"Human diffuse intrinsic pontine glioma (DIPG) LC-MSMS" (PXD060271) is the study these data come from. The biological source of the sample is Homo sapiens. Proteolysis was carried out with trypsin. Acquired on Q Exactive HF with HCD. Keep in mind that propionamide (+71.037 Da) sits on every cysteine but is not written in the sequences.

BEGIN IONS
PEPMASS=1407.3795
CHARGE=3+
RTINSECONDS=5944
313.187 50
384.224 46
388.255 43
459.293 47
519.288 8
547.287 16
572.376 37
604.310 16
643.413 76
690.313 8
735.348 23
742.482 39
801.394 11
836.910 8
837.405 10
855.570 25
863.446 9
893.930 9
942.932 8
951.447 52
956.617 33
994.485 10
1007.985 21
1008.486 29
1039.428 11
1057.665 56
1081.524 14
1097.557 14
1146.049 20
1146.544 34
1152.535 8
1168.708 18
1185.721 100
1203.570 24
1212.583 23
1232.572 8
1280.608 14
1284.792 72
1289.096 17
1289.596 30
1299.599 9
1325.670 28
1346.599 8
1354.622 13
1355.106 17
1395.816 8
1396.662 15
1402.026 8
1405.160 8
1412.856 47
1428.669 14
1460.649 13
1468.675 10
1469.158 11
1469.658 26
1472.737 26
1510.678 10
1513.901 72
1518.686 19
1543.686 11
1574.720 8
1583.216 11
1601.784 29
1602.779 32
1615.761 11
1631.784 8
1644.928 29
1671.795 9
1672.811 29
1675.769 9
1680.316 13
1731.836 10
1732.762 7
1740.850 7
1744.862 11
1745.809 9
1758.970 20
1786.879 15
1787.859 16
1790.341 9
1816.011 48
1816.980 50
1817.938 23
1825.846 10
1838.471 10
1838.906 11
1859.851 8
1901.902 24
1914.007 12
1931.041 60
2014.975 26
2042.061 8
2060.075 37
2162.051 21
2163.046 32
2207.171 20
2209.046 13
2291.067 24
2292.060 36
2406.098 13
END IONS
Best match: AIQAYGMKPHDIFEANDLFENGNMTQVQTTLVALAGLAK - very high
Molecular formula: C187H295N49O58S2; Mass error: +2.0 ppm; Protein: Calponin-3 (CNN3, Q15417); Residues: 92-130; Organism: Homo sapiens
Peak assignments:
* 1185.721 = y12
* 643.413 = y7
* 1284.792 = y13
* 1513.901 = y15
* 1057.665 = y11
* 951.447 = b17++
* 313.187 = b3
* 1816.011 = y18
* 1412.856 = y14
* 459.293 = y5
* 384.224 = b4
* 388.255 = y4
* 742.482 = y8
* 572.376 = y6
* 2292.060 = b20 isotope
* 1146.544 = b20++ isotope
* 956.617 = y10
* 1602.779 = b14 isotope
* 2163.046 = b19 isotope
* 1644.928 = y16
* 1601.784 = b14
* 1008.486 = b18++ isotope
* 1672.811 = b15
* 1325.670 = b12
* 2014.975 = b18
* 1472.737 = b13
* 855.570 = y9
* 1901.902 = b17
* 2291.067 = b20
* 1212.583 = b11
* 735.348 = b7
* 2162.051 = b19
* 1007.985 = b18++
* 1146.049 = b20++
* 1758.970 = y17
* 1168.708 = y12-NH3
* 604.310 = b6
* 547.287 = b5
* 1786.879 = b16
* 1097.557 = b10
* 1081.524 = b19++
* 801.394 = b14++
* 837.405 = b15++ isotope
* 1468.675 = b26++
* 863.446 = b8
* 893.930 = b16++
* 2042.061 = y20-NH3
* 836.910 = b15++
* 1395.816 = y14-NH3
* 942.932 = b17-NH3++